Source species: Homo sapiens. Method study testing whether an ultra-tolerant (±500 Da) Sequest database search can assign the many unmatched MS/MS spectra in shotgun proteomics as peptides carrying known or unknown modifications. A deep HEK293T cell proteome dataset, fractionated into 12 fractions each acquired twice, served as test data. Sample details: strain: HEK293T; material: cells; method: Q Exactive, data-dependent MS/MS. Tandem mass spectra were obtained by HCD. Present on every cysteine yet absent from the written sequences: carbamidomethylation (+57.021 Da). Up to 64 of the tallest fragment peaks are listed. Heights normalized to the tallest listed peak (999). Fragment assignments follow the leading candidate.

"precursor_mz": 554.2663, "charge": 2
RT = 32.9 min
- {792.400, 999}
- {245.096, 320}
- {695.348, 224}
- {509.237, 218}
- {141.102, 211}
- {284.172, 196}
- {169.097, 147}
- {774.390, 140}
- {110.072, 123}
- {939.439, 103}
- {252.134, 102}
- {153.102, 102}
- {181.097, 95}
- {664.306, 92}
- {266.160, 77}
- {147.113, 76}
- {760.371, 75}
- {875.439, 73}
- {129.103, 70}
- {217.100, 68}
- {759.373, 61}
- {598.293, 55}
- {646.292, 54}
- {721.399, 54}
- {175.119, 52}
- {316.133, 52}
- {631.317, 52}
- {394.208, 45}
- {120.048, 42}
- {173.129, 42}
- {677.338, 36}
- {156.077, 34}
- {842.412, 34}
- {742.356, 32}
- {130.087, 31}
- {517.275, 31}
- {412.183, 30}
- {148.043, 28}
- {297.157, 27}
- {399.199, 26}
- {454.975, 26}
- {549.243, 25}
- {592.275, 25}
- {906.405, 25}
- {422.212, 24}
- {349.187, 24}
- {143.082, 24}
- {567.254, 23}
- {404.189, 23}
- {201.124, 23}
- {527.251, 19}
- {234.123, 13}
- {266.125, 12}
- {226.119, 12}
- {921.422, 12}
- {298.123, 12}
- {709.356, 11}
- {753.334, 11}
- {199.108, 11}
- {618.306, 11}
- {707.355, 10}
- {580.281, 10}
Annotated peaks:
| m/z | ion |
|---|---|
| 147.113 | y1 |
| 284.172 | y2 |
| 399.199 | y3 |
| 598.293 | y5 |
| 695.348 | y6 |
| 792.400 | y7 |
| 939.439 | y8 |
| 169.097 | b2 |
| 316.133 | b3 |
| 129.103 | y1-H2O |
| 130.087 | y1-NH3 |
| 266.160 | y2-H2O |
| 580.281 | y5-H2O |
| 677.338 | y6-H2O |
| 774.390 | y7-H2O |
| 875.439 | y8-CH4SO |
| 921.422 | y8-H2O |
| 252.134 | b3-CH4SO |
| 298.123 | b3-H2O |
| 349.187 | b4-CH4SO |
| 517.275 | b6-CH4SO |
| 141.102 | a2 |
| 217.100 | int. PM(+15.99)-CO |
| 245.096 | int. PM(+15.99) |
| 297.157 | int. PAQ |
| 394.208 | int. PPAQ |
| 412.183 | int. PAQD |
| 509.237 | int. PPAQD |
| 549.243 | int. PAQDH |
| 646.292 | int. PPAQDH |
| 110.072 | Imm-H |
Peptide: APM(+15.99)PPAQDHK
Estimated probability: 99%
Modified residues: oxidation on M3 | Chemical formula: C47H74N14O15S | Mass error: +0.2 ppm | Source protein: Trifunctional purine biosynthetic protein adenosine-3 (GART, P22102) | Residues whose order the peaks leave open: A1-P2, A6-Q7